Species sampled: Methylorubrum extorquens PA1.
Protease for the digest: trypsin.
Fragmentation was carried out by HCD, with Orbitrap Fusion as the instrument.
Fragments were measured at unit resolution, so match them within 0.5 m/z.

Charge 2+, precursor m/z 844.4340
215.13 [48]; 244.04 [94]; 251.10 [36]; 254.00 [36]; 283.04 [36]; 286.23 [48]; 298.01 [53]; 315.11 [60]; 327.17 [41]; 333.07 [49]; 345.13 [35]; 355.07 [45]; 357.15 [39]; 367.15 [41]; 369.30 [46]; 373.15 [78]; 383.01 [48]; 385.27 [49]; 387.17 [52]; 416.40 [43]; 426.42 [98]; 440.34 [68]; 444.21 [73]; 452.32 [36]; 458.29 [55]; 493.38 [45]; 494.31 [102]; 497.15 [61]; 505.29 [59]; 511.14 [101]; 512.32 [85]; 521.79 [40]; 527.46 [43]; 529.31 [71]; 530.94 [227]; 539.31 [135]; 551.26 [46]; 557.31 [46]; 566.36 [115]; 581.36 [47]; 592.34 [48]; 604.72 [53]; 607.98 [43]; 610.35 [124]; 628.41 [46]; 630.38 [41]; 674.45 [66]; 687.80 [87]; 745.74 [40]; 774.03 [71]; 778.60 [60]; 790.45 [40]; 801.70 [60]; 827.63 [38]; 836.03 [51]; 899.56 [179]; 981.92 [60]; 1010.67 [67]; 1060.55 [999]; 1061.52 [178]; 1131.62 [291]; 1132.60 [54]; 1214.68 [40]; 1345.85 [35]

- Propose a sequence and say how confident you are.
  GDAVTLAPNASSVTTQR (0.99)

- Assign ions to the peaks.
  244.04 is b3; 286.23 is y2-NH3; 315.11 is a4; 387.17 is y3-NH3; 444.21 is b5; 505.29 is y4; 529.31 is a6; 530.94 is y10(2+); 539.31 is b6-H2O; 557.31 is b6; 566.36 is y11(2+); 610.35 is b7-H2O; 628.41 is b7; 1060.55 is y10; 1061.52 is y10 13C; 1131.62 is y11; 1132.60 is y11 13C; 1345.85 is y13

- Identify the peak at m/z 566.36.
  Identity of m/z 566.36: y11(2+) - the last 11 residues (APNASSVTTQR), charge 2+.